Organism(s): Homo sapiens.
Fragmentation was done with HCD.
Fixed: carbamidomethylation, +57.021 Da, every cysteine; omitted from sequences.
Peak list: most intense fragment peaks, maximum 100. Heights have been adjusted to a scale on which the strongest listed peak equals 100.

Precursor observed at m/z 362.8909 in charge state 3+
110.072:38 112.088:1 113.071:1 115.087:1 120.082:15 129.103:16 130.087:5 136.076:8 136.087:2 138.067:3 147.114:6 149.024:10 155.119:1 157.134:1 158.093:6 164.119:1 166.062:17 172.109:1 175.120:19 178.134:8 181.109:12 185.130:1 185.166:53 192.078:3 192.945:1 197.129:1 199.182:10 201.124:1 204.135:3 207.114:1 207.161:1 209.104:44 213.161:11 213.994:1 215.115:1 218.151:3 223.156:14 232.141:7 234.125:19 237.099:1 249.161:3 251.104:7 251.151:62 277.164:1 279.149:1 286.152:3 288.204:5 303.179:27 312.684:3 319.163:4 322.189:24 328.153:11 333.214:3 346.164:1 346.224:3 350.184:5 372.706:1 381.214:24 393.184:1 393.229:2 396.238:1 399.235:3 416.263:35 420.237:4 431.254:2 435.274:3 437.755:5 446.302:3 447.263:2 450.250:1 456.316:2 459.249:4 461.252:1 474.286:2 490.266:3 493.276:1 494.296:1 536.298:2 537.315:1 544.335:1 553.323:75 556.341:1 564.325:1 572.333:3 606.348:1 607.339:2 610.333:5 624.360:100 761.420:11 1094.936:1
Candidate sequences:
1. VLLHAHLAGR (almost certain)
Modified residues: none
Calculated monoisotopic mass: 1085.6458 Da
Precursor mass error: +4.7 ppm
Bond coverage: 9 of 9
From protein: DBH-like monooxygenase protein 1 (MOXD1, Q6UVY6)
Residues whose order the peaks leave open: none
Peak assignments: 624.36 = y6, 553.32 = y5, 251.15 = int. LH, 185.17 = a2, 209.10 = int. HA, 110.07 = immonium H, 416.26 = y4, 303.18 = y3, 322.19 = int. LHA, 381.21 = y7 2+, 175.12 = y1, 223.16 = int. LH-CO, 181.11 = int. HA-CO, 213.16 = b2, 761.42 = y7, 232.14 = y2, 158.09 = y1-NH3, 437.76 = y8 2+, 459.25 = int. LHAH, 399.24 = y4-NH3, 286.15 = y3-NH3, 435.27 = int. LLHA, 312.68 = y6 2+, 536.30 = y5-NH3, 607.34 = y6-NH3, 393.23 = int. AHLA, 277.16 = y5 2+, 157.13 = int. LA-CO, 215.12 = y2-NH3, 494.30 = y9 2+, 346.16 = int. HAH, 185.13 = int. LA, 112.09 = immonium R-NH3